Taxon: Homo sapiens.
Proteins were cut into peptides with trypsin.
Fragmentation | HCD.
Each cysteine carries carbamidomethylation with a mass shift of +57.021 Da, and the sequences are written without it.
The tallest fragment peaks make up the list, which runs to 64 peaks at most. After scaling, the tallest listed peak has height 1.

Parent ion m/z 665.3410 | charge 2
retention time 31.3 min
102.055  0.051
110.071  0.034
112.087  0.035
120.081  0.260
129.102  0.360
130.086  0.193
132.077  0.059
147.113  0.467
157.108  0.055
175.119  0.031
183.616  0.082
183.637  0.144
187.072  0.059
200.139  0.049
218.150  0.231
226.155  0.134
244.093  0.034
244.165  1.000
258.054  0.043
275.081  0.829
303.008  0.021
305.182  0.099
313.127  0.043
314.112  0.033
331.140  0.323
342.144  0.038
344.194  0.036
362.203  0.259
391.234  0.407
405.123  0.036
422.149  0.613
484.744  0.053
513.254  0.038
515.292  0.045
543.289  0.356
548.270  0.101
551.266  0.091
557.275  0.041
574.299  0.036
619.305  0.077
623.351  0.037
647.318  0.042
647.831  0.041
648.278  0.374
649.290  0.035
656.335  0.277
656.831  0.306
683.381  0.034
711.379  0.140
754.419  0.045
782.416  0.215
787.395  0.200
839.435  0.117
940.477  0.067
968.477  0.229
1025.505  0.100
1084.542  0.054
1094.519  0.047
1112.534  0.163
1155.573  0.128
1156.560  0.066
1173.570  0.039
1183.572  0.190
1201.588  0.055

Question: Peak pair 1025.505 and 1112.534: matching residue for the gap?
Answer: A gap of 87.029 fits serine (S), residue mass 87.032.

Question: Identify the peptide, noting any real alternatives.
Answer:
* RSLGEPAAGEGSAK (99%)

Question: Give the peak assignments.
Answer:
147.113  y1
218.150  y2
305.182  y3
362.203  y4
548.270  y6
619.305  y7
787.395  y9
1173.570  y13
543.289  b5
711.379  b7
782.416  b8
839.435  b9
968.477  b10
484.744  b10²⁺
1025.505  b11
513.254  b11²⁺
1112.534  b12
1183.572  b13
129.102  y1-H2O
130.086  y1-NH3
200.139  y2-H2O
344.194  y4-H2O
1155.573  y13-H2O
1094.519  b12-H2O
515.292  a5
683.381  a7
754.419  a8
1084.542  a12
656.335  parent-H2O²⁺
656.831  parent-NH3²⁺
187.072  GE internal
244.093  GEG internal
102.055  immonium E
112.087  immonium R-NH3

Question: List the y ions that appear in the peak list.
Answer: y1, y2, y3, y4, y6, y7, y9 and y13.

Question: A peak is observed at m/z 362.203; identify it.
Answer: m/z 362.203 represents y4, namely the last 4 residues (GSAK), charge 1+.

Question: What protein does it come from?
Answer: Ribonuclease P protein subunit p25 (RPP25, Q9BUL9), residues 171 to 184.

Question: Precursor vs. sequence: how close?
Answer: Expected m/z 665.3415; deviation -0.7 ppm.